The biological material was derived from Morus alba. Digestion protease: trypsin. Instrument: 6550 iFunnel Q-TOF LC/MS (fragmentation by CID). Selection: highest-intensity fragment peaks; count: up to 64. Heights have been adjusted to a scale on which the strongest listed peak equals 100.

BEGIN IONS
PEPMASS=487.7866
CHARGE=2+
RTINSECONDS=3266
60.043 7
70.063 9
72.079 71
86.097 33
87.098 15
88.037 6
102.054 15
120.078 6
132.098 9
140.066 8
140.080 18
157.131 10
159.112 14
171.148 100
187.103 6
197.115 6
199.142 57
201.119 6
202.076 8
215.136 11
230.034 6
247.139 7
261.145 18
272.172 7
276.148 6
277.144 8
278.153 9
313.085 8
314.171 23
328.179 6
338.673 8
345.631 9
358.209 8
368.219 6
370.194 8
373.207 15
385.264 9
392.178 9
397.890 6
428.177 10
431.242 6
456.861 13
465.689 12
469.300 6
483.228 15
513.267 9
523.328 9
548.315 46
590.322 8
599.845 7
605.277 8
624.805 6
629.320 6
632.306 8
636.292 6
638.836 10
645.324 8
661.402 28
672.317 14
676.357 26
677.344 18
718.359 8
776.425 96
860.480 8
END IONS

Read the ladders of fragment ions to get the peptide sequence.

The 2+ precursor at m/z 487.7866 corresponds to a neutral mass of 973.559 Da.

y series, reading in from the C-terminus, initial value water plus a proton (19.018):
y2 272.172: +253.154 = a gap that could be P + R
y4 548.315: +276.143 = a gap that could be L/I + Y
y5 661.402: +113.087 = L/I
y6 776.425: +115.023 = D
The gap from the last y ion to the whole peptide (MH+) is 198.14, which corresponds to possibly V + V

In the b series, reading runs from the N-terminus and begins at a proton (1.007):
b2 199.142: +198.135 = possibly V + V
b3 314.171: +115.029 = D
b5 590.322: +276.151 = a gap that could be L/I + Y
Taking water and the last b ion from MH+ leaves 366.23 = a gap of unknown composition

b 590.322 plus y 548.315 differs from the neutral mass plus two protons by 163.06 = Y
b 590.322 plus y 272.172 differs from the neutral mass plus two protons by 113.08 = L/I

From these steps alone: [gap 198.135]DLYL[gap 253.154]. Mass does not tell L from I, so L stands for either.

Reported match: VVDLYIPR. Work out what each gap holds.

Gap 198.135 -> VV (198.137)
Gap 253.154 -> PR (253.154)
The peptide's calculated mass is 973.560 Da.

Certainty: 95%
Peaks accounted for: P immonium (70.06); V immonium (72.08); L/I immonium (86.10); a2 (171.15); b2 (199.14); y2 (272.17); b3 (314.17); internal DLY (392.18); y4 (548.32); b5 (590.32); y5 (661.40); y6 (776.43)